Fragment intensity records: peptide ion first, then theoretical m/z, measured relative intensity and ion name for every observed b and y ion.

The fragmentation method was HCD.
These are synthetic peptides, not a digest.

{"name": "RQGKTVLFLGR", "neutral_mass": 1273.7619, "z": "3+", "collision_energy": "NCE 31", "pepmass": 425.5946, "mz": [492.293, 605.377, 345.224, 470.283, 175.119, 286.169, 232.140, 704.445, 571.331, 335.703, 670.399, 342.188, 805.493, 392.245, 235.645, 246.650, 285.167, 303.192, 783.484, 465.780], "intensity": [100.00, 74.02, 37.99, 37.01, 20.00, 16.00, 15.00, 14.00, 13.00, 11.00, 9.00, 6.00, 4.00, 3.00, 2.00, 2.00, 2.00, 2.00, 2.00, 1.00], "ann": ["y4", "y5", "y3", "b4", "y1", "b5^2+", "y2", "y6", "b5", "b6^2+", "b6", "b3", "y7", "b7^2+", "b4^2+", "y4^2+", "b2", "y5^2+", "b7", "b8^2+"]}

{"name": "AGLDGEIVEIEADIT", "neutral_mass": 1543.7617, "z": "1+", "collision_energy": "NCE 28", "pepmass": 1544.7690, "mz": [884.436, 1312.627, 997.520, 755.393, 1126.563, 656.325, 1197.600, 543.241, 1425.711, 357.177, 889.451, 661.340, 790.383], "intensity": [100.00, 83.01, 74.02, 52.98, 49.00, 46.00, 29.00, 27.00, 26.00, 5.00, 4.00, 2.00, 2.00], "ann": ["b9", "b13", "b10", "b8", "b11", "b7", "b12", "b6", "b14", "b4", "y8", "y6", "y7"]}

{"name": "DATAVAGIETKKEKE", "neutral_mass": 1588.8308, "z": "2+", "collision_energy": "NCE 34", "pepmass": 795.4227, "mz": [359.156, 1132.621, 288.119, 1061.584, 458.225, 187.071, 276.155, 533.293, 891.478, 566.814, 762.436, 616.348, 1231.689, 661.388, 721.896, 651.867, 586.283, 702.391, 405.198, 531.295, 1004.562, 529.262, 1302.726, 737.909, 1314.690, 148.060, 657.849, 1185.647], "intensity": [100.00, 79.05, 72.56, 58.06, 35.47, 30.64, 29.03, 29.03, 25.81, 24.19, 24.19, 20.97, 20.97, 16.13, 16.13, 12.90, 11.29, 11.29, 9.68, 9.68, 9.68, 8.06, 8.06, 6.45, 4.84, 3.23, 3.23, 3.23], "ann": ["b4", "y10", "b3", "y9", "b5", "b2", "y2", "y4", "y7", "y10^2+", "y6", "y11^2+", "y11", "y5", "b14^2+", "y12^2+", "b7", "y13^2+", "y3", "y9^2+", "y8", "b6", "y12", "y14^2+", "b13", "y1", "b13^2+", "b12"]}

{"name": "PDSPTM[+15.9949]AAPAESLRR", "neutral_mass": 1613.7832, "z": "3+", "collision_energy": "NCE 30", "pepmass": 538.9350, "mz": [701.859, 658.343, 759.372, 213.087, 300.119, 609.817, 485.775, 559.293, 450.257, 414.738, 828.469, 175.119, 266.172, 531.336, 645.255, 716.292, 787.329], "intensity": [100.00, 77.98, 77.00, 52.00, 33.01, 23.00, 20.00, 17.00, 11.00, 10.00, 10.00, 8.00, 6.00, 3.00, 3.00, 3.00, 1.00], "ann": ["y13^2+", "y12^2+", "y14^2+", "b2", "b3", "y11^2+", "y9^2+", "y10^2+", "y8^2+", "y7^2+", "y7", "y1", "y4^2+", "y4", "b6", "b7", "b8"]}

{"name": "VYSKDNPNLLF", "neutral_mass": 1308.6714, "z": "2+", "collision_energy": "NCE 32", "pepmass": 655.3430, "mz": [918.432, 279.170, 1031.516, 166.086, 263.139, 707.336, 459.719, 1047.547, 516.261, 402.698, 593.293, 603.350, 350.171, 1210.610, 804.389], "intensity": [100.00, 95.02, 77.98, 74.02, 71.00, 56.98, 50.98, 37.99, 32.01, 16.00, 15.00, 10.00, 8.00, 8.00, 5.00], "ann": ["b8", "y2", "b9", "y1", "b2", "b6", "b8^2+", "y9", "b9^2+", "b7^2+", "b5", "y5", "b3", "y10", "b7"]}

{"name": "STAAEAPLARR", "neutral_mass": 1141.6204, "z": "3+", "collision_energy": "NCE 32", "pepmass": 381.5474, "mz": [477.778, 442.259, 342.219, 306.701, 406.741, 175.119, 612.394, 189.087, 528.301, 683.431, 402.257, 515.341, 812.474, 260.124, 331.220], "intensity": [100.00, 70.02, 66.02, 35.01, 28.00, 23.00, 17.00, 15.00, 8.00, 4.00, 3.00, 3.00, 2.00, 1.00, 1.00], "ann": ["y9^2+", "y8^2+", "y6^2+", "y5^2+", "y7^2+", "y1", "y5", "b2", "y10^2+", "y6", "y3", "y4", "y7", "b3", "y2"]}